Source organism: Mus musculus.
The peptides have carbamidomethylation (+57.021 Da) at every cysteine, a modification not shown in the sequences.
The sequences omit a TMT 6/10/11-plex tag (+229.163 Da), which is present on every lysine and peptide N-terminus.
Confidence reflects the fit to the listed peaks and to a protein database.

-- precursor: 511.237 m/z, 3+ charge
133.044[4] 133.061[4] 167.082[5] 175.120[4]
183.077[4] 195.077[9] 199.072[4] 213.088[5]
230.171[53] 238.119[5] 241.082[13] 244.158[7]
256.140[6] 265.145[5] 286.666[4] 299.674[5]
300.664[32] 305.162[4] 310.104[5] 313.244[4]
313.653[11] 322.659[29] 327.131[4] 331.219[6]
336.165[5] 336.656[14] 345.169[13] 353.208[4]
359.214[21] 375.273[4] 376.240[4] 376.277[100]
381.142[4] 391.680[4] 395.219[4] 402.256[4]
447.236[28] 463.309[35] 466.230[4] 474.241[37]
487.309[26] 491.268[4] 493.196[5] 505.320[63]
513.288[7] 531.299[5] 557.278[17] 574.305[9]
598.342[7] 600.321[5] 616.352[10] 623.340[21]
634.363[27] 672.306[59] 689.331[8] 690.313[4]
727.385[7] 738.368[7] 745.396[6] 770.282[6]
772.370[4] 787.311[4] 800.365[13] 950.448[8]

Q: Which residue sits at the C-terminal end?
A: K (lysine).

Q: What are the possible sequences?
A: EDT(+79.97)DQEEK [99%]

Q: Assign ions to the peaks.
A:
| m/z | ion |
|---|---|
| 376.28 | y1 |
| 505.32 | y2 |
| 672.31 | b4-H3PO4 |
| 230.17 | whole tag |
| 474.24 | b2 |
| 634.36 | y3 |
| 487.31 | y2-H2O |
| 359.21 | b1 |
| 557.28 | b3-H3PO4 |
| 800.37 | b5-H3PO4 |
| 616.35 | y3-H2O |
| 244.16 | y2-H2O²⁺ |
| 745.40 | y4-NH3 |
| 770.28 | b4 |
| 331.22 | a1 |

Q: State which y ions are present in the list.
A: y1, y2 and y3.